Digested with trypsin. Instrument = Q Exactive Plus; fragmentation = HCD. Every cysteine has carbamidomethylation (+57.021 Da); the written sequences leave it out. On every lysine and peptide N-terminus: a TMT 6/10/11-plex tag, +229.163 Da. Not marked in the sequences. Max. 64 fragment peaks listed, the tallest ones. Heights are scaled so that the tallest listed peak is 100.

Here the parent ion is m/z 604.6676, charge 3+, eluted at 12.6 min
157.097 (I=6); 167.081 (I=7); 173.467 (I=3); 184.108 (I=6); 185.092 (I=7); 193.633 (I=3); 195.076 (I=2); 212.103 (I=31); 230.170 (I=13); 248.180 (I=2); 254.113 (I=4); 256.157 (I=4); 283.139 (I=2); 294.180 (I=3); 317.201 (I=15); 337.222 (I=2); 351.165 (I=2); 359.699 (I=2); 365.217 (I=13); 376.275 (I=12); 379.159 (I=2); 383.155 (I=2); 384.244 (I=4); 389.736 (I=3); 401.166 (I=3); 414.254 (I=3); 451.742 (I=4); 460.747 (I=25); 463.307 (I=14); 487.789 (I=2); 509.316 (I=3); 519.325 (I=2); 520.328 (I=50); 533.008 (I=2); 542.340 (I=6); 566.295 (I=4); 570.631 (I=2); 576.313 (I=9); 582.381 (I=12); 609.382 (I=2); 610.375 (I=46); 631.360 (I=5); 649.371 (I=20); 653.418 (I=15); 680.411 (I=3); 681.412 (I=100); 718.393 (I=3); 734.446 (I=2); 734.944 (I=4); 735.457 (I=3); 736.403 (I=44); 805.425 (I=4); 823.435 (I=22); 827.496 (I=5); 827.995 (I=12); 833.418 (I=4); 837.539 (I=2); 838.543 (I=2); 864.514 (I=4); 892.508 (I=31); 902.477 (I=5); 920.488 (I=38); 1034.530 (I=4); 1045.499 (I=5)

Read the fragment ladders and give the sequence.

The precursor appears at m/z 604.6676 with charge 3+; its neutral mass is 1810.981 Da.

y ions read from the C-terminal end; the starting point is water plus a proton (19.018):
y1 376.275: +357.257 = K(+229.16)
y2 463.307: +87.032 = S
y3 520.328: +57.021 = G
y4 649.371: +129.043 = E
y5 736.403: +87.032 = S
y6 823.435: +87.032 = S
y7 920.488: +97.053 = P
y8 1034.530: +114.042 = N
Last y -> MH+ (whole peptide): 777.46 = a gap, not read here

Reading the b ions from the N-terminus, with a proton (1.007) as the start:
b1 317.201: +316.194 = S with the terminal +229.16
b2 414.254: +97.053 = P
b4 610.375: +196.121 = maybe P + V; order not shown
b5 681.412: +71.037 = A
b7 892.508: +211.096 = maybe N + P; order not shown

The complement of y 1034.530 lies 97.05 from b 681.412: P

That gives SP<196.121>APNPSSEGSK; these steps do not settle the rest.

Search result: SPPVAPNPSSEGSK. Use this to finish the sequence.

196.121 = PV (calculated 196.121)
The whole peptide comes to 1810.983 Da, against 1810.981 measured.

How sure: 99%
Peak labels: internal PS-CO 157.10, internal PS-H2O 167.08, internal PN-CO 184.11, internal PS 185.09, internal PN 212.10, tag ion 230.17, internal APN 283.14, internal PPV 294.18, b1 317.20, y5-H2O 2+ 359.70, internal PPVA 365.22, y1 376.28, internal PSSE 401.17, b2 414.25, y7-H2O 2+ 451.74, y7 2+ 460.75, y2 463.31, y3 520.33, y9 2+ 566.30, internal PPVAPN 576.31, a4 582.38, b4 610.38, y4-H2O 631.36, y4 649.37, a5 653.42, b5 681.41, y5-H2O 718.39, y5 736.40, y6-H2O 805.43, y6 823.44, a7 864.51, b7 892.51, y7-H2O 902.48, y7 920.49, y8 1034.53